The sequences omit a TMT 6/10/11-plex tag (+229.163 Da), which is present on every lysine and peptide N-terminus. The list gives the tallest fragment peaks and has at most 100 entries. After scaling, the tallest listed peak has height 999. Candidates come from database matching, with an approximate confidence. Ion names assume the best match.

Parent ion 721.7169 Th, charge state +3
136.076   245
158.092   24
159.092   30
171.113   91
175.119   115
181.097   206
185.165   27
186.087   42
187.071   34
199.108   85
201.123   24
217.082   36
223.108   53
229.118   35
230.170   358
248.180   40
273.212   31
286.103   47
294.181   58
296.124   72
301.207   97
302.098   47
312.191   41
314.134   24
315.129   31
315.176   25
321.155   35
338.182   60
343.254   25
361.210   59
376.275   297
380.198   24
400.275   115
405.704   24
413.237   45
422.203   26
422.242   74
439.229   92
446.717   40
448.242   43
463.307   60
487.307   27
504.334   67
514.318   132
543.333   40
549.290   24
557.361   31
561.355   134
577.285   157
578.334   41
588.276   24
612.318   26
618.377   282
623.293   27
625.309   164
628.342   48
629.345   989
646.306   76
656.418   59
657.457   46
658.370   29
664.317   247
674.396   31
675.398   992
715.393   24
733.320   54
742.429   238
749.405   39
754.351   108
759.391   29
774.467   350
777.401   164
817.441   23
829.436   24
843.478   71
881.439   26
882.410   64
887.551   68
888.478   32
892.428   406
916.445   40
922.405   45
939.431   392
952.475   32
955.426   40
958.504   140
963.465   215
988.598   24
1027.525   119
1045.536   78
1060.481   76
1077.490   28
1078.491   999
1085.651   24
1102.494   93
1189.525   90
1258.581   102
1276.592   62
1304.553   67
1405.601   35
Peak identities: 376.28: y1 +K; 504.33: y2 +Q; 561.36: y3 +G; 618.38: y4 +G; 675.40: y5 +G; 774.47: y6 +V; 887.55: y7 +L; 988.60: y8 +T; 1085.65: y9 +P; 543.33: y9²⁺; 361.21: b1 +M; 448.24: b2 +S; 577.29: b3 +E; 664.32: b4 +S; 777.40: b5 +L; 892.43: b6 +D; 963.47: b7 +A; 1078.49: b8 +D; 1276.59: b10 +PT; 487.31: y2-NH3; 658.37: y5-NH3; 646.31: b4-H2O; 759.39: b5-H2O; 1060.48: b8-H2O; 1258.58: b10-H2O; 549.29: a3; 749.41: a5; 158.09: int. GQ-CO; 171.11: int. PT-CO; 181.10: int. PT-H2O; 186.09: int. GQ; 187.07: int. DA; 199.11: int. PT; 201.12: int. SL; 217.08: int. SE; 229.12: int. LD; 294.18: int. PTL-H2O; 296.12: int. DPT-H2O; 302.10: int. DAD; 312.19: int. PTL; 314.13: int. DPT; 230.17: cleaved tag
Call: MSESLDADPTLVGGGQK
How sure: 0.99
Modified residues: only the fixed ones
Formula: C86[13C]8H157N21[15N]2O32S
Error: -0.3 ppm
Matched intensity: 56%
Cleavages seen: 16 of 16
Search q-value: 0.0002
Taxon: Drosophila melanogaster
Order not shown by the fragments: none

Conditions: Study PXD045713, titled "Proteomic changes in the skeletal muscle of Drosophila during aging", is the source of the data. The sample under study is from Drosophila melanogaster. Experimental condition: run type: fraction series; strain: w1118; material: thorax (skeletal muscle), male; mixed conditions: age 1 week and 8 weeks; fraction: 10. Digestion enzyme: trypsin. Instrument: Orbitrap Fusion; fragmentation: HCD.